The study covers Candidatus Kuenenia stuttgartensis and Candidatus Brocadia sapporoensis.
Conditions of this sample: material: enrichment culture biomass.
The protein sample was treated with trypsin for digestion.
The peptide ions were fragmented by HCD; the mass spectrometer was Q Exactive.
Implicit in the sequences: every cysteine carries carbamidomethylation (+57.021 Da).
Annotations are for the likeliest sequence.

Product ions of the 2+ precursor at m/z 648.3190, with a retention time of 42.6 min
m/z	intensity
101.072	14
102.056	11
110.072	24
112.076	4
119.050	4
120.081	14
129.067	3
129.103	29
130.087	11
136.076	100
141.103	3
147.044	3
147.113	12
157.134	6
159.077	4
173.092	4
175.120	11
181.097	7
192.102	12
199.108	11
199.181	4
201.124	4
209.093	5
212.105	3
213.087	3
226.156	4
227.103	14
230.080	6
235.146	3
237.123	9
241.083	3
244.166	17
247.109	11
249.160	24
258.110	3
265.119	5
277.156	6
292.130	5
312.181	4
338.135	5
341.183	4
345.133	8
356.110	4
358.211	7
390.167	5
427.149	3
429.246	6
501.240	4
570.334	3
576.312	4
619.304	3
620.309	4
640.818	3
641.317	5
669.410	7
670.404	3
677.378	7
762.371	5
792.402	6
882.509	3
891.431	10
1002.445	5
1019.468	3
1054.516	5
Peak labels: 147.113 [y1]; 244.166 [y2]; 358.211 [y3]; 429.246 [y4]; 576.312 [y5]; 762.371 [y7]; 891.431 [y8]; 1019.468 [y9]; 277.156 [b2]; 129.103 [y1-18]; 130.087 [y1-17]; 226.156 [y2-18]; 341.183 [y3-17]; 1002.445 [y9-17]; 501.240 [y9-18^2]; 249.160 [a2]; 212.105 [internal-NP]; 258.110 [internal-QE]; 292.130 [internal-YQ]; 101.072 [imm(Q)]; 102.056 [imm(E)]; 120.081 [imm(F)]; 136.076 [imm(Y)]
Sequence: IYQEDAFANPK
Estimated confidence: confident, 99%
Modified residues: none; Calculated mass: 1294.6194 Da; Error: +3.1 ppm; Intensity explained: 55%; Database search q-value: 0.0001; Protein match: Thioredoxin reductase (trxB, Q1PXG5); Residues: 184-194; Measured neutral mass: 1294.623 Da; Residues the ladder does not order: I1-Y2, D5-A6